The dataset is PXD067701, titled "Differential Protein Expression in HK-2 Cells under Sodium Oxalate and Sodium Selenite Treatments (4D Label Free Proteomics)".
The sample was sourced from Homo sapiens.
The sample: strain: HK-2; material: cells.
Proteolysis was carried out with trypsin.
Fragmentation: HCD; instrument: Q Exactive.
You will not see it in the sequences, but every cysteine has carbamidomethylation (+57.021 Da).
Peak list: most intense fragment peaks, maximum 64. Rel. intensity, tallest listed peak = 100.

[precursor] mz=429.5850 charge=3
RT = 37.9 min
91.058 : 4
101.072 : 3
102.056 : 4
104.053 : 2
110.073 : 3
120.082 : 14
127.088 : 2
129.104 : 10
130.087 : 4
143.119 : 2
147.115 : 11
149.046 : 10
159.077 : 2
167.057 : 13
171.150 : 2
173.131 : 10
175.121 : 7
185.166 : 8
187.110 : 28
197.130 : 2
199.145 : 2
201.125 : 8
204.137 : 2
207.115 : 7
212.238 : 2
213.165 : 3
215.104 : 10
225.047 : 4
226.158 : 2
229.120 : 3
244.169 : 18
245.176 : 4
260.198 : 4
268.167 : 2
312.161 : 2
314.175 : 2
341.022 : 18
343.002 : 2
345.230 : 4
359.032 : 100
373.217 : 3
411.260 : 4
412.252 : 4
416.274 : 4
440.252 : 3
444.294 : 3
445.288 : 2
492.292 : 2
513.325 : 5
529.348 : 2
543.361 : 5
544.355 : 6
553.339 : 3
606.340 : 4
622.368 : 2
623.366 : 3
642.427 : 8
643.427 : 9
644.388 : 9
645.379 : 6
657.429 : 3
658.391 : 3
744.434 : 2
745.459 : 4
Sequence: KPVDLQNFGLR
Probability correct: 90%
Mods: none; Formula: C58H95N17O16; Theoretical neutral mass: 1285.7143 Da; Precursor error: +14.7 ppm; Share of listed intensity explained: 10%; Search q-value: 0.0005; Source protein: SWI/SNF complex subunit SMARCC1 (SMARCC1, Q92922); Protein positions: 592-602; Peptide ends: one end was not made by the enzyme
Annotated peaks:
ion	m/z
Q immonium	101.072
F immonium	120.082
y1	175.121
b2	226.158
b5-18^2	268.167
y3	345.230
b4	440.252
y4	492.292
b5	553.339
y5	606.340